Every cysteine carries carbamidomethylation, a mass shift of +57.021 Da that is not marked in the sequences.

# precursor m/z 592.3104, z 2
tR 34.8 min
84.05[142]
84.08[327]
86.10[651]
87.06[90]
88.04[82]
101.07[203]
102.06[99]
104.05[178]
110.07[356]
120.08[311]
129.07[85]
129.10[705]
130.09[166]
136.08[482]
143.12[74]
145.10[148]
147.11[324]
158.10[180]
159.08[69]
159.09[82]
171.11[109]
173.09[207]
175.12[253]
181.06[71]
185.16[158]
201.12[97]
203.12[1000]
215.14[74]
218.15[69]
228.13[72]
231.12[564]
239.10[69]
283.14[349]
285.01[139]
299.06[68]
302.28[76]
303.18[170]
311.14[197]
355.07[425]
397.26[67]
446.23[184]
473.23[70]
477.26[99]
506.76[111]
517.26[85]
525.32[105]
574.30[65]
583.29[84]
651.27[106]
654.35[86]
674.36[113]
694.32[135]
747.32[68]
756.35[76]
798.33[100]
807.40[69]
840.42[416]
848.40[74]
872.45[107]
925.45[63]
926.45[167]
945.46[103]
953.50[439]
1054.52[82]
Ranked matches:
1. MVLGEEGAHIK, confident
Modifications: none; Calculated monoisotopic mass: 1182.6067 Da; Precursor mass error: -0.4 ppm; Matched intensity: 48%; Bond coverage: 6 of 10; Order not fixed by the main ion series: M1-V2, G4-E5, G7-A8, H9-I10
Peak annotations:
y1	147.11
y3	397.26
y5	525.32
y6	654.35
y8	840.42
y9	953.50
y9^2	477.26
b2	231.12
y1-H2O	129.10
y1-NH3	130.09
a2	203.12
Imm-E-H2O	84.05
Imm-K-NH3	84.08
Imm-L/I	86.10
Imm-E	102.06
Imm-M	104.05
Imm-H	110.07

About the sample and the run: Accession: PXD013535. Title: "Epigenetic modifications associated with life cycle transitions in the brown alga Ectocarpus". The sample comes from Ectocarpus siliculosus. The sample: strain: Ec32; material: histones from isolated nuclei; extract: acid-extracted histones, SDS-PAGE gel band, protease digest. Digestion protease: trypsin. Setup: Q Exactive HF-X, HCD.